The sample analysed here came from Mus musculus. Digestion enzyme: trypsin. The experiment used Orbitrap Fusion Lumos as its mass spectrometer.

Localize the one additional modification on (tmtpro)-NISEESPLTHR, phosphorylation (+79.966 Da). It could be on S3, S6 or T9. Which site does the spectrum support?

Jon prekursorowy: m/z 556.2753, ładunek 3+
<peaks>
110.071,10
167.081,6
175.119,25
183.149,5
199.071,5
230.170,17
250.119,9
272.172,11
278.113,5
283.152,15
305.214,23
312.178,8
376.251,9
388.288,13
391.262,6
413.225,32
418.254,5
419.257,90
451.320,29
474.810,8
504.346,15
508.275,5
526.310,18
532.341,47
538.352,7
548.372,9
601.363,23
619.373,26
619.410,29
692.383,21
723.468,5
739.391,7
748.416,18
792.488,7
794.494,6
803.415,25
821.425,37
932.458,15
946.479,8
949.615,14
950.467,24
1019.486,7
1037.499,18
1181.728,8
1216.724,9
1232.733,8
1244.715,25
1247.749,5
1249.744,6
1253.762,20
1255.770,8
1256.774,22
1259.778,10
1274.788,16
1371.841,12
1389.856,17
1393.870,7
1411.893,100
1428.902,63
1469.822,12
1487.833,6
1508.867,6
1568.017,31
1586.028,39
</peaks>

It sits on S6: (tmtpro)-NISEES(ph)PLTHR. The modification must be on S6, not on S3, to fit b3 at 619.373 and b4 at 748.416. The ions y3 at 413.225 and y4 at 526.310 fit S6 and not T9.

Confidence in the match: firm, 99%
Annotation:
y1: 175.119
y2: 312.178
y3: 413.225
y4: 526.310
b1: 419.257
b2: 532.341
b3: 619.373
b4: 748.416
y6-H3PO4: 692.383
y7-H3PO4: 821.425
y8-H3PO4: 950.467
y9-H3PO4: 1037.499
b3-H2O: 601.363
b6-H3PO4: 946.479
a1: 391.262
a2: 504.346
imm. H: 110.071
intact tag: 305.214